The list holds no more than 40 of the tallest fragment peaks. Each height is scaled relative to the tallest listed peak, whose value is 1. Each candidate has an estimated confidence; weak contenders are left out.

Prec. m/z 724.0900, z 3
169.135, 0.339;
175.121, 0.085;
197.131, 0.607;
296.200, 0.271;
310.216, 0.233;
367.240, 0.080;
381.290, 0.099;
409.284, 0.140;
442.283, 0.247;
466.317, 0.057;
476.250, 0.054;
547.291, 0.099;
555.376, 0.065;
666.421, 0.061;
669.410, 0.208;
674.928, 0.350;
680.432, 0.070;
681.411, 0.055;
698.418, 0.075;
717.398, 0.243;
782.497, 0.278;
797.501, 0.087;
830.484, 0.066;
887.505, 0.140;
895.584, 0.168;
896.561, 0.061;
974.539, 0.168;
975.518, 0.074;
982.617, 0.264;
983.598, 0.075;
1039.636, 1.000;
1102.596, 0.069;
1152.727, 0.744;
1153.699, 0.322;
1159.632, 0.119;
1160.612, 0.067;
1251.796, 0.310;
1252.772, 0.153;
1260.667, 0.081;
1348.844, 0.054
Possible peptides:
- SVK[+43.0058]GLVAVITGGASGLGLATAER [toss-up, 55%]
- [+43.0058]-SVKGLVAVITGGASGLGLATAER [long shot, 30%]
The peaks do not settle the modification site.
Protein's organism: Homo sapiens
Assignments for the leading candidate: 175.121 [y1]; 476.250 [y4]; 547.291 [y5]; 717.398 [y7]; 797.501 [b8]; 830.484 [y8]; 887.505 [y9]; 974.539 [y10]; 1102.596 [y12]; 1159.632 [y13]; 1260.667 [y14]

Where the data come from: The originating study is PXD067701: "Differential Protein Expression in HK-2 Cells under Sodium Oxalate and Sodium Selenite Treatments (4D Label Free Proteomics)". Sample organism: Homo sapiens. Sample conditions: strain: HK-2; material: cells; treatment: sodium oxalate. The digestion used trypsin. Fragmentation: HCD; instrument: Q Exactive.